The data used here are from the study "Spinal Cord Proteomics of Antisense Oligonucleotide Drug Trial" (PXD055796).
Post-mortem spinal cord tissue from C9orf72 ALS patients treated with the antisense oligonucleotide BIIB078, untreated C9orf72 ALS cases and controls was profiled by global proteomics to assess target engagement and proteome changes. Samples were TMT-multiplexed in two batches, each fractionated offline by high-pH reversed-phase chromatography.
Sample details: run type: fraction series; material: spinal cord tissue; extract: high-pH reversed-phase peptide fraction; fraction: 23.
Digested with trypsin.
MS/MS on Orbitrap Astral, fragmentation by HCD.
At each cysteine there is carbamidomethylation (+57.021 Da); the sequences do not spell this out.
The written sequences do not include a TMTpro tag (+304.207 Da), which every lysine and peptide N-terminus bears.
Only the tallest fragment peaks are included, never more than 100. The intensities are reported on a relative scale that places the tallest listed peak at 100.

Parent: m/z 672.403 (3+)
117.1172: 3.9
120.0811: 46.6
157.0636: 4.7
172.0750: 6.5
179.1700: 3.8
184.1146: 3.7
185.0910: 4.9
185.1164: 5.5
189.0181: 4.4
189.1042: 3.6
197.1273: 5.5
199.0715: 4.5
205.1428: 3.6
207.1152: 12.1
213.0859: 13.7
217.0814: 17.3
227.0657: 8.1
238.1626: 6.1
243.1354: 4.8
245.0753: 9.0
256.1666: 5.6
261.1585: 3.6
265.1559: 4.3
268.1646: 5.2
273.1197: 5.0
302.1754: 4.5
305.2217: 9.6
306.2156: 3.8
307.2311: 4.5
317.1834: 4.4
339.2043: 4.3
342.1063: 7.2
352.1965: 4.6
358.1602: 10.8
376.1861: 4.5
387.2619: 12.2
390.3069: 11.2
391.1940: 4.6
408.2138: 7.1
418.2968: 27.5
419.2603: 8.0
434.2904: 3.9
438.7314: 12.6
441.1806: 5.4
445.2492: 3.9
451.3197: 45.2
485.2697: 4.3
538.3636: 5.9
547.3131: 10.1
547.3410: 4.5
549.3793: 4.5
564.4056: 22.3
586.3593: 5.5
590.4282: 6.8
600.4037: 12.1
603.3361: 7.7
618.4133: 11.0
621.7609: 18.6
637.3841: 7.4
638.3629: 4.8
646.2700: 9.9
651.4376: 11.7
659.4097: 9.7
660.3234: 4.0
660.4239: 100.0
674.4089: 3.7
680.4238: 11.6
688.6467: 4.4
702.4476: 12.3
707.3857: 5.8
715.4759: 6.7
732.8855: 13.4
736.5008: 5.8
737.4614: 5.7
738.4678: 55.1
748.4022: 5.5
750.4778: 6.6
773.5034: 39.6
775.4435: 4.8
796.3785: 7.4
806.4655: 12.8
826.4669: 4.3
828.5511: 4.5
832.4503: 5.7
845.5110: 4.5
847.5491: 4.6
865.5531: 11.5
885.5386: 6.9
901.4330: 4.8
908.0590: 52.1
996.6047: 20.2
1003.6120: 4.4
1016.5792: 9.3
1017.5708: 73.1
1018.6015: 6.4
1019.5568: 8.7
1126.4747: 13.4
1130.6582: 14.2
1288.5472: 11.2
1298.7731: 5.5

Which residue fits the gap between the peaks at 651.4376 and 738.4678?
It works out to 87.0302, which fits serine (S) (residue mass 87.0320).

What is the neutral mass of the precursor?
In daltons, 2014.187, from (m/z − 1.00728) × 3.

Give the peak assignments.
660.4239 is b(3), 1017.5708 is b(6), 738.4678 is y(4), 120.0811 is imm(F), 451.3197 is y(1), 773.5034 is b(4), 418.2968 is b(1), 564.4056 is y(2), 217.0814 is internal-ED-CO, 1130.6582 is b(7), 651.4376 is y(3), 390.3069 is a(1), 358.1602 is internal-IED, 245.0753 is internal-ED, 227.0657 is internal-ED-H2O, 885.5386 is y(5), 243.1354 is internal-LE, 376.1861 is internal-DLF, 434.2904 is y(1)-NH3, 261.1585 is internal-LF

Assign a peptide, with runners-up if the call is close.
ILEIEDLFSSLK, 0.99